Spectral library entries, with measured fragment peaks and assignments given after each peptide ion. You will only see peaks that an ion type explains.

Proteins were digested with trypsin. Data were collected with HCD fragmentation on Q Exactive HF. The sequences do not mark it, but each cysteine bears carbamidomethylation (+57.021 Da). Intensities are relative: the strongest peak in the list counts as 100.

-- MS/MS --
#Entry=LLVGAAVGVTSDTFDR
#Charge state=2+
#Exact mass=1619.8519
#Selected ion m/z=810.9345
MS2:
  175.119,11 y1
  199.180,41 a2
  227.175,52 b2
  228.134,27 int VGA
  299.172,15 int VGAA
  341.217,8 int LVGA
  454.305,8 b5
  497.348,13 a6
  525.340,34 b6
  538.263,9 y4
  841.368,40 y7
  940.429,14 y8
  997.456,100 y9
  1096.528,50 y10
  1167.555,30 y11
  1295.620,39 y13
Confidence: 99%

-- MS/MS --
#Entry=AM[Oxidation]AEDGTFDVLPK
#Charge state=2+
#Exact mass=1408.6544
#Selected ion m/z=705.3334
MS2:
  120.081,5 immonium F
  129.102,15 y1-H2O
  130.086,2 y1-NH3
  147.113,12 y1
  155.081,21 b2-CH4SO
  173.092,2 int AE-CO
  191.083,7 a2
  201.086,6 int AE
  219.080,100 b2
  226.119,3 b3-CH4SO
  226.155,13 y2-H2O
  244.166,93 y2
  272.104,2 b3-H2O
  290.117,41 b3
  348.121,6 int M[Oxidation]AE
  355.161,6 b4-CH4SO
  357.250,32 y3
  391.162,3 a4
  419.158,8 b4
  456.318,14 y4
  463.152,3 int M[Oxidation]AED
  470.188,3 b5-CH4SO
  534.185,3 b5
  571.348,10 y5
  673.335,9 precursor-CH4SO²⁺
  718.412,9 y6
  819.459,3 y7
  876.484,24 y8
  991.510,37 y9
  1120.555,25 y10
  1173.582,5 y11-H2O
  1191.590,74 y11
Confidence: 99%

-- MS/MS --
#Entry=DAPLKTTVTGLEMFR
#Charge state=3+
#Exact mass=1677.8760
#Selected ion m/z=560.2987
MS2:
  120.081,26 immonium F
  143.117,20 int GL-CO
  159.076,75 a2
  171.112,9 int GL
  175.119,25 y1
  183.150,15 int PL-CO
  187.071,24 b2
  201.123,4 int TV
  211.144,6 int PL
  242.186,4 int LK
  243.134,4 int LE
  284.124,4 b3
  322.186,16 y2
  339.239,13 int PLK
  348.183,4 y5²⁺
  371.231,5 int VTGL
  440.288,4 int PLKT
  453.227,51 y3
  498.279,5 y13³⁺
  541.334,4 int PLKTT
  564.263,4 y4-H2O
  582.270,100 y4
  640.403,17 int PLKTTV
  641.847,10 y11²⁺
  695.357,27 y5
  709.390,17 b7-H2O
  727.400,10 b7
  746.909,4 y13²⁺
  752.375,74 y6
  826.466,5 b8
  853.423,53 y7
  984.534,4 b10
  1053.544,5 y9
  1154.592,13 y10
Confidence: 99%